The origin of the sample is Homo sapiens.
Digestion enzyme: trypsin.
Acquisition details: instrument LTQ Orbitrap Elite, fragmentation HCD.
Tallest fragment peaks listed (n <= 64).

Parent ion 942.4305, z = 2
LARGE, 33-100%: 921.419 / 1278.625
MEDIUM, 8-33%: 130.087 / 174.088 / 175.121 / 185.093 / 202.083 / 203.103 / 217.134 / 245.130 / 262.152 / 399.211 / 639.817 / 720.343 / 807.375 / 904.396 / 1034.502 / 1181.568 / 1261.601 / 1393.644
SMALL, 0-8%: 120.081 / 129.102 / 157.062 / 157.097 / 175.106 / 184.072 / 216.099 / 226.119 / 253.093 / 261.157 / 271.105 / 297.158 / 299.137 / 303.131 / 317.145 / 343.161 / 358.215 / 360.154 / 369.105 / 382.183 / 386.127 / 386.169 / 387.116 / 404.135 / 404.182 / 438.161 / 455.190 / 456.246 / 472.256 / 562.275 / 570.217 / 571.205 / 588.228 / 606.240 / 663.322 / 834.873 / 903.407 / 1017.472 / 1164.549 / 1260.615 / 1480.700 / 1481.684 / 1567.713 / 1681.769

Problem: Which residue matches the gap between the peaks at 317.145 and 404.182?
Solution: Gap: 87.037 | Match: serine (S) | Residue mass: 87.032

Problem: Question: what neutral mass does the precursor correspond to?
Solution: Neutral mass: 1882.846 Da; formula: (m/z − 1.00728) × 2.

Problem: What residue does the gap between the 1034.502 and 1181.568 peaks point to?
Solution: gap=147.066; residue=phenylalanine (F); residue mass=147.068

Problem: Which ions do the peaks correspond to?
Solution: y_1 at 175.121, y_2 at 262.152, y_3 at 399.211, y_4 at 562.275, y_5 at 663.322, y_6 at 720.343, y_7 at 807.375, y_8 at 921.419, y_9 at 1034.502, y_10 at 1181.568, y_11 at 1278.625, y_11(2+) at 639.817, y_12 at 1393.644, y_13 at 1480.700, y_14 at 1567.713, y_15 at 1681.769, b_2 at 203.103, b_3 at 317.145, b_4 at 404.182, b_6 at 606.240, y_3-NH3 at 382.183, y_8-H2O at 903.407, y_8-NH3 at 904.396, y_9-NH3 at 1017.472, y_10-NH3 at 1164.549, y_11-H2O at 1260.615, y_11-NH3 at 1261.601, b_2-H2O at 185.093, b_3-H2O at 299.137, b_4-H2O at 386.169, b_6-H2O at 588.228, a_2 at 175.106, internal NS-CO at 174.088, internal NS-H2O at 184.072, internal NS at 202.083, internal TN at 216.099, internal PF-CO at 217.134, internal PF at 245.130, internal TNS at 303.131, internal PFL at 358.215, internal DPF at 360.154, internal PFLN at 472.256, Imm-F at 120.081

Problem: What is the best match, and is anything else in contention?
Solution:
1. TTNSSDPFLNSGTYHSR: confident

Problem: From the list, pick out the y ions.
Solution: y1, y2, y3, y4, y5, y6, y7, y8, y9, y10, y11, y12, y13, y14 and y15.

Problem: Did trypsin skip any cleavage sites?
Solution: No missed sites.

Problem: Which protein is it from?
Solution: Transcriptional coactivator YAP1 (YAP1, P46937), residues 378 to 394.